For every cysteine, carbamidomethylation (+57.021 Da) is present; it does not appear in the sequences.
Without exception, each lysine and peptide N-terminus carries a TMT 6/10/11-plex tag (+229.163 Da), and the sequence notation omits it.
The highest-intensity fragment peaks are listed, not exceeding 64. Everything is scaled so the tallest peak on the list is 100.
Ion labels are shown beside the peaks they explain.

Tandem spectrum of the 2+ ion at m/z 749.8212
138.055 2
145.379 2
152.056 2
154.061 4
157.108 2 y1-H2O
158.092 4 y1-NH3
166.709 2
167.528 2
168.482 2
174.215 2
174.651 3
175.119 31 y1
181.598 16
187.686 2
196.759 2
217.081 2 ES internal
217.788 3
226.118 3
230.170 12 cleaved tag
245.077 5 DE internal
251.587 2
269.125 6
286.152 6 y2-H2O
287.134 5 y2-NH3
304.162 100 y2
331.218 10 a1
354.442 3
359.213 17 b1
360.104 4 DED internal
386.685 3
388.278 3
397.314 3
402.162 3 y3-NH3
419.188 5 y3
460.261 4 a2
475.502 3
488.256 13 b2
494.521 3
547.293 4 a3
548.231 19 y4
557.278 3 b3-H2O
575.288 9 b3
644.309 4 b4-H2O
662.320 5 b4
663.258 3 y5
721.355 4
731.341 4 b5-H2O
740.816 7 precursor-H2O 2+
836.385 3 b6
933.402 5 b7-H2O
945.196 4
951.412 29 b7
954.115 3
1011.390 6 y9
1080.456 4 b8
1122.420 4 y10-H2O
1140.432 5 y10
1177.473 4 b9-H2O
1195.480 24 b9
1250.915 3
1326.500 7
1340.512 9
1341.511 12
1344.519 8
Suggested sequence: EESSSSDEDER (firm)
Modifications: only the fixed ones
Molecular formula: C54[13C]4H92N15[15N]O30
Mass error: +0.6 ppm
Bonds covered: 9 of 10
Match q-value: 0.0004
Neutral mass: 1497.628 Da

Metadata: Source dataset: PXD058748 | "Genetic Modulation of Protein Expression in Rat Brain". Organism: Rattus norvegicus. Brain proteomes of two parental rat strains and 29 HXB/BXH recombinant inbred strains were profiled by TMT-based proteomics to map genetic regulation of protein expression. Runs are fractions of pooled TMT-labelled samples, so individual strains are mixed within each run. The sample: material: whole brain. The proteins had been digested by trypsin. Peptides were fragmented with HCD and the spectra were recorded on Orbitrap Fusion.